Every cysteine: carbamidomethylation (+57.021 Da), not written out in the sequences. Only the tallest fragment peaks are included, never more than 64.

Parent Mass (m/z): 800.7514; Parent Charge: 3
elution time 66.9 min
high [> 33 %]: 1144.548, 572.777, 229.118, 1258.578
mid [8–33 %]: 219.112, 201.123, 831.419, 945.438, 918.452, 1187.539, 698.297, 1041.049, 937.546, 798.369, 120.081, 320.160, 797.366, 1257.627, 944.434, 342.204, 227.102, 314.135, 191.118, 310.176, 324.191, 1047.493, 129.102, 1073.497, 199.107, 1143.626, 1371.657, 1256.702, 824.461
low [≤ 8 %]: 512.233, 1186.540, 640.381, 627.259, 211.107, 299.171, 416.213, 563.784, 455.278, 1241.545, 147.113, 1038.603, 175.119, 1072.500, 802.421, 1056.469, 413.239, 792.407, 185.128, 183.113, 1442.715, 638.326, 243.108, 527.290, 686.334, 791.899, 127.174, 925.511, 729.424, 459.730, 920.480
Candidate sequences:
  FATPTVNKVNALPESPTEVTER	90%
Calculated mass: 2399.2333 Da
Precursor mass error: -0.4 ppm
Bonds covered: 9 of 21
Residues the ladder does not order: F1-A2, P4-V9, N10-A11, P16-E21
Fragment annotation: 120.081 immonium F | 175.119 y1 | 183.113 int(TV-18) | 185.128 int(AL) | 191.118 a2 | 199.107 int(TP) | 201.123 int(TV) | 219.112 b2 | 227.102 int(PE) | 299.171 int(NAL) | 314.135 int(PES) | 320.160 b3 | 416.213 y7(2+) | 459.730 y8(2+) | 572.777 y10(2+) | 831.419 y7 | 918.452 y8 | 1041.049 y19(2+) | 1047.493 y9 | 1144.548 y10 | 1256.702 b12 | 1257.627 y11 | 1442.715 y13
Another precursor seems to contribute: EVIANQFVADSDYK (2+), giving 147.113 y1 | 229.118 b2 | 310.176 y2 | 342.204 b3 | 413.239 b4 | 512.233 y4 | 627.259 y5 | 698.297 y6 | 797.366 y7 | 944.434 y8 | 1072.500 y9 | 1186.540 y10

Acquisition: Proteolysis: trypsin. Peptides were fragmented with HCD and the spectra were recorded on Orbitrap Exploris 480.